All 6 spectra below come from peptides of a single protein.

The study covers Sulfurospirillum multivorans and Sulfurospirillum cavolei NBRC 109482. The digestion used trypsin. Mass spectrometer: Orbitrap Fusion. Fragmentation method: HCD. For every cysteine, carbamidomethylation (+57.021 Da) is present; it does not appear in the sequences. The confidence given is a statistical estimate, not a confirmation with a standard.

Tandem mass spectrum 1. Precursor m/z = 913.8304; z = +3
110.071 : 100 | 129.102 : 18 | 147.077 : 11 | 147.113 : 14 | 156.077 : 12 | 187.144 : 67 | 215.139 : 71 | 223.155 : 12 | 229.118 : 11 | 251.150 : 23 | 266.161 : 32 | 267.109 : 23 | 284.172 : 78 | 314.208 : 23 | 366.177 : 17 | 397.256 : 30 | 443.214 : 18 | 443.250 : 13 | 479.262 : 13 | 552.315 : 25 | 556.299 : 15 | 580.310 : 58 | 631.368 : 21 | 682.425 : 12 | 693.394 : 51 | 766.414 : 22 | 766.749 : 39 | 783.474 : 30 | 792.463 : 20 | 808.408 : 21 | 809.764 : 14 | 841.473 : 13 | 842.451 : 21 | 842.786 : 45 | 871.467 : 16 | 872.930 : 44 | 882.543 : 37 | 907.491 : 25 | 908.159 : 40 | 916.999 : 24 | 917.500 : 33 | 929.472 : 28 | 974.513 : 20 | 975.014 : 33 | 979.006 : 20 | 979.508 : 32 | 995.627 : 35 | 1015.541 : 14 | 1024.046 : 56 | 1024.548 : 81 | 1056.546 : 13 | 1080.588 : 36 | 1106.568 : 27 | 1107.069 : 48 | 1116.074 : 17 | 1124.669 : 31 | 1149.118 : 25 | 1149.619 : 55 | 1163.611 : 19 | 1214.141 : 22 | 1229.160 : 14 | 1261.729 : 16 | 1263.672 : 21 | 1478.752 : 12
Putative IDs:
  TIVEHIVDSLNEQHEIVTATILHK, 99%
Marked peaks:
147.113  y1
284.172  y2
397.256  y3
682.425  y6
783.474  y7
882.543  y8
995.627  y9
1124.669  y10
1261.729  y11
631.368  y11(2+)
916.999  y16(2+)
974.513  y17(2+)
1024.046  y18(2+)
1080.588  y19(2+)
1149.118  y20(2+)
842.451  y22(3+)
215.139  b2
314.208  b3
443.250  b4
580.310  b5
693.394  b6
792.463  b7
907.491  b8
1478.752  b13
808.408  b14(2+)
872.930  b15(2+)
929.472  b16(2+)
979.006  b17(2+)
129.102  y1-H2O
266.161  y2-H2O
1015.541  y18-NH3(2+)
1106.568  b20-H2O(2+)
1107.069  b20-NH3(2+)
1163.611  b21-NH3(2+)
187.144  a2
552.315  a5
908.159  parent-NH3(3+)
223.155  int. HI-CO
229.118  int. VE
251.150  int. HI
267.109  int. EH
366.177  int. VEH
479.262  int. IVEH
110.071  imm(H)
842.786  y22(3+) isotope
917.500  y16(2+) isotope
975.014  y17(2+) isotope
979.508  b17(2+) isotope
1024.548  y18(2+) isotope
1149.619  y20(2+) isotope

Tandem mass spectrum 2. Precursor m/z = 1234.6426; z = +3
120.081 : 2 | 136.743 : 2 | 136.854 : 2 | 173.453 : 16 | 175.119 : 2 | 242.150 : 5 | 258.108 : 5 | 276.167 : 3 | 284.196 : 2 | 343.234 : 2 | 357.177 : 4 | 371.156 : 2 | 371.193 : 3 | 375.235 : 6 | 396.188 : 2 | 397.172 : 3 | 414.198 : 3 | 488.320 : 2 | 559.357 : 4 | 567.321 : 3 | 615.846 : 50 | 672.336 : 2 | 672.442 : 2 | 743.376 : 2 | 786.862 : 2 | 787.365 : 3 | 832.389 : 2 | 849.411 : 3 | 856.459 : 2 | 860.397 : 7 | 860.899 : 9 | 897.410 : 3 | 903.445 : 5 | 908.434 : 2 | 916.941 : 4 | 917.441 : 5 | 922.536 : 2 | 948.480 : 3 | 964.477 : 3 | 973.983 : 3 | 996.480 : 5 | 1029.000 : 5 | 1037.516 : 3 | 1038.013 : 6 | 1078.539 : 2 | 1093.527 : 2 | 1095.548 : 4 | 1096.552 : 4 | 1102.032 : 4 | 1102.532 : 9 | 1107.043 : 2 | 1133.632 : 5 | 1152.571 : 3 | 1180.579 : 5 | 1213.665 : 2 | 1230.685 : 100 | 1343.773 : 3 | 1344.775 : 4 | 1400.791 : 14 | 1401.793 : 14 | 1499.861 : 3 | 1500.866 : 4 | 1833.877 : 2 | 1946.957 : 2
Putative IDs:
  FPSADEIHVVSSTYEGLLQEVGIPPNSYIAIVTR, 99%
Marked peaks:
175.119  y1
276.167  y2
375.235  y3
488.320  y4
559.357  y5
672.442  y6
922.536  y8
1133.632  y10
567.321  y10(2+)
1230.685  y11
615.846  y11(2+)
1343.773  y12
1400.791  y13
1499.861  y14
897.410  b8
996.480  b9
1095.548  b10
860.397  b16(2+)
916.941  b17(2+)
1037.516  b19(2+)
1102.032  b20(2+)
1213.665  y11-NH3
964.477  b18-H2O(2+)
1029.000  b19-NH3(2+)
1093.527  b20-NH3(2+)
242.150  int. LQ
258.108  int. QE
284.196  int. GLL
357.177  int. QEV
371.156  int. PSAD
371.193  int. LQE
396.188  int. PPNS
414.198  int. QEVG
672.336  int. PPNSYI
120.081  imm(F)
860.899  b16(2+) isotope
917.441  b17(2+) isotope
1038.013  b19(2+) isotope
1096.552  b10 isotope
1102.532  b20(2+) isotope
1344.775  y12 isotope
1401.793  y13 isotope
1500.866  y14 isotope

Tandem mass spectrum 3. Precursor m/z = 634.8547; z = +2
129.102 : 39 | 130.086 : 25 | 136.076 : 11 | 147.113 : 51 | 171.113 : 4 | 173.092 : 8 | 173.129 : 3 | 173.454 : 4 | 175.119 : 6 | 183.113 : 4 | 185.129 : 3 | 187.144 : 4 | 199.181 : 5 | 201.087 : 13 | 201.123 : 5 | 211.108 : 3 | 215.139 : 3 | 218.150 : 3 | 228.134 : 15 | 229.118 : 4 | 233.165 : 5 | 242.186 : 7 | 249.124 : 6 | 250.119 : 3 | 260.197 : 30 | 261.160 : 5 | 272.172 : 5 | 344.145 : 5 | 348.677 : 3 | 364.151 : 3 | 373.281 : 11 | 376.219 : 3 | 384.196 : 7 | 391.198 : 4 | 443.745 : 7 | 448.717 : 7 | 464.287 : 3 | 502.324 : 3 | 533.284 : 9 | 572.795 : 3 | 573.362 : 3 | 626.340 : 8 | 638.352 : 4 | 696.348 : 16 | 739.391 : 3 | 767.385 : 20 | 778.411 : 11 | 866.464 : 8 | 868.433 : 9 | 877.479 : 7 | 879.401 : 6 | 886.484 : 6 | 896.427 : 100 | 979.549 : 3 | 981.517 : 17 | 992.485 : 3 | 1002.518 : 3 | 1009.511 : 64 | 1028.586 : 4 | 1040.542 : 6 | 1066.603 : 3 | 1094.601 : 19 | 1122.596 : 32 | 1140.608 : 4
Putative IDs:
  RNYVYAELLK, 99%
Marked peaks:
147.113  y1
260.197  y2
373.281  y3
502.324  y4
573.362  y5
533.284  b4
696.348  b5
348.677  b5(2+)
767.385  b6
384.196  b6(2+)
896.427  b7
448.717  b7(2+)
1009.511  b8
1122.596  b9
129.102  y1-H2O
130.086  y1-NH3
242.186  y2-H2O
879.401  b7-NH3
992.485  b8-NH3
739.391  a6
868.433  a7
981.517  a8
1094.601  a9
626.340  parent-NH3(2+)
173.092  int. AE-CO
201.087  int. AE
364.151  int. YAE
136.076  imm(Y)

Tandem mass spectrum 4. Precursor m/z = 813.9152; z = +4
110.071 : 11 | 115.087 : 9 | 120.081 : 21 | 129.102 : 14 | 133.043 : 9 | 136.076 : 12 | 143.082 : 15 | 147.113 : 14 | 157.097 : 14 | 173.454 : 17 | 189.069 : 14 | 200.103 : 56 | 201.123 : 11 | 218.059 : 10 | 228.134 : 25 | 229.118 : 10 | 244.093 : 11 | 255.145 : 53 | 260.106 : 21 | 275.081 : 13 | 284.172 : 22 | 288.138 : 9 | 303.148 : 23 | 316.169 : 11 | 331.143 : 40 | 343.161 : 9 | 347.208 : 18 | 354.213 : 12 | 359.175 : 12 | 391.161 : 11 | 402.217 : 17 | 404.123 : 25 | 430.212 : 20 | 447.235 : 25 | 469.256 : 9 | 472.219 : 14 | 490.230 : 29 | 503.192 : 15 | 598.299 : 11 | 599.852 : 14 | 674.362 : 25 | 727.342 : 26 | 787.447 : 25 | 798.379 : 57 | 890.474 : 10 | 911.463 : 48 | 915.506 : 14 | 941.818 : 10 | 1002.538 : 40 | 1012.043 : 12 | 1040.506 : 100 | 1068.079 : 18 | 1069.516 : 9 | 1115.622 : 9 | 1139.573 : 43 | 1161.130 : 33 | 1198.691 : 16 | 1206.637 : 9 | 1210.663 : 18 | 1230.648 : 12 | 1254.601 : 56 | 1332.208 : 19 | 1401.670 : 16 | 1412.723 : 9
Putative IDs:
  AAGMVCGGEVSVLLEHIDALDISQLNIYHK, 99%
Marked peaks:
147.113  y1
284.172  y2
447.235  y3
674.362  y5
787.447  y6
915.506  y7
1002.538  y8
1115.622  y9
1230.648  y10
890.474  y15(2+)
1068.079  y18(2+)
1161.130  y20(2+)
1210.663  y21(2+)
1332.208  y24(2+)
941.818  y25(3+)
143.082  b2
200.103  b3
331.143  b4
430.212  b5
1069.516  b21(2+)
129.102  y1-H2O
115.087  a2
303.148  a4
402.217  a5
244.093  int. GGE
260.106  int. AGM
275.081  int. CGG
288.138  int. GMV
343.161  int. GGEV
359.175  int. AGMV
404.123  int. CGGE
110.071  imm(H)
133.043  imm(C(cam))
136.076  imm(Y)
Probable co-eluting peptide: VGAFDVELAEEFFR (2+, m/z 814.90): b2 157.097, b3 228.134, y3 469.256, b5 490.230, y4 598.299, y5 727.342, y6 798.379, y7 911.463, y8 1040.506, y9 1139.573, y10 1254.601, y11 1401.670

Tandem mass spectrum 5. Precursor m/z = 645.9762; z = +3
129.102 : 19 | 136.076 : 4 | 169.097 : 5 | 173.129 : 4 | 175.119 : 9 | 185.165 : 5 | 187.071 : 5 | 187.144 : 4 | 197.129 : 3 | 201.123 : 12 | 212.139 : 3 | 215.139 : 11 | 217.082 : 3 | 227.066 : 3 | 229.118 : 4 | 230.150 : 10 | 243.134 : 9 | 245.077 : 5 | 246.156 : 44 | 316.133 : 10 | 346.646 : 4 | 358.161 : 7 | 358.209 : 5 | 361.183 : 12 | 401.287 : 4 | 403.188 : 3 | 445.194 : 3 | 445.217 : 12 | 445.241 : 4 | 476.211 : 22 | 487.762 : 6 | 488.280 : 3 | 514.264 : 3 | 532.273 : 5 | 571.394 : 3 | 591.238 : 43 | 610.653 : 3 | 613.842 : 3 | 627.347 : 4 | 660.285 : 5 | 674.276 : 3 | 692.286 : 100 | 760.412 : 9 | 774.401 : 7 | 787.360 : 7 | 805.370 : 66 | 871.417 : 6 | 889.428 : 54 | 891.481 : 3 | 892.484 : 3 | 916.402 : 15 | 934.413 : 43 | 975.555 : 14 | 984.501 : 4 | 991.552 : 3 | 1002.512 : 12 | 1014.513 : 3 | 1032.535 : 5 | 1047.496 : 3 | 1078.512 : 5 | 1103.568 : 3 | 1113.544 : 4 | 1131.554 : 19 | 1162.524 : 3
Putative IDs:
  TKQSSIEDIELTDDDAR, 99%
Marked peaks:
175.119  y1
246.156  y2
361.183  y3
476.211  y4
591.238  y5
692.286  y6
346.646  y6(2+)
805.370  y7
403.188  y7(2+)
934.413  y8
1047.496  y9
1162.524  y10
230.150  b2
358.209  b3
445.241  b4
532.273  b5
774.401  b7
889.428  b8
445.217  b8(2+)
1002.512  b9
1131.554  b10
674.276  y6-H2O
787.360  y7-H2O
916.402  y8-H2O
212.139  b2-H2O
514.264  b5-H2O
627.347  b6-H2O
871.417  b8-H2O
984.501  b9-H2O
1113.544  b10-H2O
173.129  int. SI-CO
187.071  int. DA
187.144  int. LT-CO
197.129  int. LT-H2O
201.123  int. SI
215.139  int. LT
217.082  int. TD
227.066  int. ED-H2O
229.118  int. DI
243.134  int. IE
245.077  int. ED
358.161  int. IED
445.194  int. SIED

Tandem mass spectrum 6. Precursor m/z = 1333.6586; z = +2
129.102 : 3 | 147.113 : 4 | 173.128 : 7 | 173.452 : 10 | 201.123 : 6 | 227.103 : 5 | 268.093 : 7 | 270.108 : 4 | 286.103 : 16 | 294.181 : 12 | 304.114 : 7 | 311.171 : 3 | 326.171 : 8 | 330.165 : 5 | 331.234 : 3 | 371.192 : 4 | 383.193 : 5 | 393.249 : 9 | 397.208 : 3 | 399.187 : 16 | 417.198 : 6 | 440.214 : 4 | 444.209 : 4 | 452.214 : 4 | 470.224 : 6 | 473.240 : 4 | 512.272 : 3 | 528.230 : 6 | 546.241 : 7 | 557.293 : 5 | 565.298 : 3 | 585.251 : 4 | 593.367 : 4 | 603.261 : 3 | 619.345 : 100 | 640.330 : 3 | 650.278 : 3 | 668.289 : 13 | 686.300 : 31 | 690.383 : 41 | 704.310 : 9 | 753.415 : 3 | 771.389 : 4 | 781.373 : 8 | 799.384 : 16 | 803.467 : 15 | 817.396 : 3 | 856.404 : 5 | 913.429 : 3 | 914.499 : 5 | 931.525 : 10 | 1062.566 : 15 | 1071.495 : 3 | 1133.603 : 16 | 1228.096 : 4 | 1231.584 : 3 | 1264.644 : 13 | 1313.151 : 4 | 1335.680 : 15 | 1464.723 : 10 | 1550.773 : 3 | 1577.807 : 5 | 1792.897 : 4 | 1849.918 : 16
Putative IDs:
  DTSIEGTIGGGTLEAMAMQLAPEVFK, 99%
Marked peaks:
147.113  y1
294.181  y2
393.249  y3
619.345  y5
690.383  y6
803.467  y7
931.525  y8
1062.566  y9
1133.603  y10
1264.644  y11
1335.680  y12
1464.723  y13
1577.807  y14
1792.897  y17
1849.918  y18
304.114  b3
417.198  b4
546.241  b5
603.261  b6
704.310  b7
817.396  b8
129.102  y1-H2O
914.499  y8-NH3
286.103  b3-H2O
399.187  b4-H2O
528.230  b5-H2O
585.251  b6-H2O
686.300  b7-H2O
799.384  b8-H2O
856.404  b9-H2O
913.429  b10-H2O
1071.495  b12-H2O
227.103  int. PE
326.171  int. PEV
397.208  int. APEV
473.240  int. PEVF
Probable co-eluting peptide: SIENLTLQAQYLGINGYTSGSDKDVLYFQADYVLAK (3+, m/z 1333.34): b2 201.123, b3 330.165, y3 331.234, b4 444.209, b5 557.293, y5 593.367

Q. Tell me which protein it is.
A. Xanthine dehydrogenase accessory protein (SMUL_2094, A0AA86AMZ2, Sulfurospirillum multivorans).

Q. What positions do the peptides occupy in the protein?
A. TIVEHIVDSLNEQHEIVTATILHK (3-26), DTSIEGTIGGGTLEAMAMQLAPEVFK (43-68), TKQSSIEDIELTDDDAR (69-85), AAGMVCGGEVSVLLEHIDALDISQLNIYHK (86-115), FPSADEIHVVSSTYEGLLQEVGIPPNSYIAIVTR (234-267), RNYVYAELLK (294-303).

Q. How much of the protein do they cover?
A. 41%, that is 141 of 344 residues.